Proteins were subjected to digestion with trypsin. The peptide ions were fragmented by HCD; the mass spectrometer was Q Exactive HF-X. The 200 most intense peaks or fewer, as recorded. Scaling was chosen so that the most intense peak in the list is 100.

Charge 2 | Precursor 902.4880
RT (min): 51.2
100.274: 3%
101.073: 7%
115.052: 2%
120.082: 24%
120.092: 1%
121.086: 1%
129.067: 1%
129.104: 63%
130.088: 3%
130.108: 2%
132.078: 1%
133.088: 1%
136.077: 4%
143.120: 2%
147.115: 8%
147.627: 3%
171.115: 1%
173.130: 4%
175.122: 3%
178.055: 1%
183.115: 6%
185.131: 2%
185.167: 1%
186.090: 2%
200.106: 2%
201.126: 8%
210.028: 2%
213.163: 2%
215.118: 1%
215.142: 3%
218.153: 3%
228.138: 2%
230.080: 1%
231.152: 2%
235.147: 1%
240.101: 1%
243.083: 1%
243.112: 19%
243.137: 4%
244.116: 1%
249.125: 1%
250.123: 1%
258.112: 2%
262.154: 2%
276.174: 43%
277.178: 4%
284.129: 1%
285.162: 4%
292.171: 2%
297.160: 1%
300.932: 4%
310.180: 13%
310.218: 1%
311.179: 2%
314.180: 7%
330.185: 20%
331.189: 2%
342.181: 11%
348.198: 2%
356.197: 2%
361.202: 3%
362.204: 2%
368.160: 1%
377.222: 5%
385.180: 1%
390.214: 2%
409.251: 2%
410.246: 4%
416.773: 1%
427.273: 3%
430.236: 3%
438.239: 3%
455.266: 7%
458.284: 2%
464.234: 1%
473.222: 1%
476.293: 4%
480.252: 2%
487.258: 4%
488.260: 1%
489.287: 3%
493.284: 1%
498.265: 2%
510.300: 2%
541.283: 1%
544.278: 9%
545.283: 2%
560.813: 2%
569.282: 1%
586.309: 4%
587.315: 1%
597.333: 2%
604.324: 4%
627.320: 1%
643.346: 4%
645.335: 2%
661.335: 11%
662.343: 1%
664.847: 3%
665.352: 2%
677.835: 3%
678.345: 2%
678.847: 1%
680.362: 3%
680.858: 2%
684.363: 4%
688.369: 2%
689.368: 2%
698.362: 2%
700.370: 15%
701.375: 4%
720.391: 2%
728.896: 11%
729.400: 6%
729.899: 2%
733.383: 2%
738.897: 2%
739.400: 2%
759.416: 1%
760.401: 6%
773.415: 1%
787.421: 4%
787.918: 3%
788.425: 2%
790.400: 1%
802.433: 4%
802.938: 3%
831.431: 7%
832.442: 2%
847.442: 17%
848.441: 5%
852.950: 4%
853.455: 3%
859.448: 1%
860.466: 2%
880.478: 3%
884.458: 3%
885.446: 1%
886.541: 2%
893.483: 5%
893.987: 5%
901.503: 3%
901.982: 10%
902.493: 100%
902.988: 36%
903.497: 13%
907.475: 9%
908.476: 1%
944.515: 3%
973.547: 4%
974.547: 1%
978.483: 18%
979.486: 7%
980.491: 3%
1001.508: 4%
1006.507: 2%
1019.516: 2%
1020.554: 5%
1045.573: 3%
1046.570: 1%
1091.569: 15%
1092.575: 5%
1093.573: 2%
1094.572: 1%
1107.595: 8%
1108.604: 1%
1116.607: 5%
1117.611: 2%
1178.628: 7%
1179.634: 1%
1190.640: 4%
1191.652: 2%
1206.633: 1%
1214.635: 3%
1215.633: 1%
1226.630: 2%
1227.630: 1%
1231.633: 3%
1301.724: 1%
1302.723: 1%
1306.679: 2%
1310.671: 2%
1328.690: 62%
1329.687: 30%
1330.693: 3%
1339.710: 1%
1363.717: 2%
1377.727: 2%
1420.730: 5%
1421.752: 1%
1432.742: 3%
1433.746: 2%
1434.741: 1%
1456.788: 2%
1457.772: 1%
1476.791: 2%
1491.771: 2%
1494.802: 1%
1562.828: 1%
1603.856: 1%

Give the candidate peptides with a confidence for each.
1. VTFKPDATIFSSTVYK (0.99)

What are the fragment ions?
* 120.082 = imm. F
* 121.086 = imm. F M+1
* 129.104 = y1-H2O
* 130.088 = y1-NH3
* 130.108 = y1-H2O M+1
* 136.077 = imm. Y
* 147.115 = y1
* 173.130 = a2
* 183.115 = b2-H2O
* 201.126 = b2
* 284.129 = internal PDA
* 292.171 = y2-H2O
* 310.180 = y2
* 330.185 = b3-H2O
* 331.189 = b3-H2O M+1
* 348.198 = b3
* 377.222 = internal TFK
* 385.180 = internal PDAT
* 409.251 = y3
* 458.284 = b4-H2O
* 476.293 = b4
* 488.260 = internal FKPD
* 498.265 = internal PDATI
* 510.300 = y4
* 560.813 = b10^2+
* 597.333 = y5
* 604.324 = b11^2+
* 645.335 = internal PDATIF
* 664.847 = y12^2+
* 665.352 = y12^2+ M+1
* 684.363 = y6
* 688.369 = b6
* 698.362 = b13^2+
* 720.391 = y13-NH3^2+
* 728.896 = y13^2+
* 729.400 = y13^2+ M+1
* 729.899 = y13^2+ M+2
* 738.897 = b14-H2O^2+
* 739.400 = b14-H2O^2+ M+1
* 759.416 = b7
* 802.433 = y14^2+
* 802.938 = y14^2+ M+1
* 831.431 = y7
* 852.950 = y15^2+
* 853.455 = y15^2+ M+1
* 860.466 = b8
* 893.483 = prec-H2O^2+
* 893.987 = prec-H2O^2+ M+1
* 902.493 = prec^2+
* 902.988 = prec^2+ M+1
* 903.497 = prec^2+ M+2
* 944.515 = y8
* 973.547 = b9
* 974.547 = b9 M+1
* 1045.573 = y9
* 1046.570 = y9 M+1
* 1116.607 = y10
* 1117.611 = y10 M+1
* 1231.633 = y11
* 1310.671 = y12-H2O
* 1328.690 = y12
* 1329.687 = y12 M+1
* 1330.693 = y12 M+2
* 1377.727 = b13-H2O
* 1456.788 = y13
* 1476.791 = b14-H2O
* 1494.802 = b14
* 1603.856 = y14
Probably co-isolated: IEAAGGQASLFVGDVQSR [z=2] - y1 175.122, b2 243.137, y2 262.154, y3 390.214, y4 489.287, b7 627.320, y6 661.335, y7 760.401, y8 907.475, y9 1020.554, y10 1107.595, y11 1178.628, y13 1363.717, y14 1420.730, y15 1491.771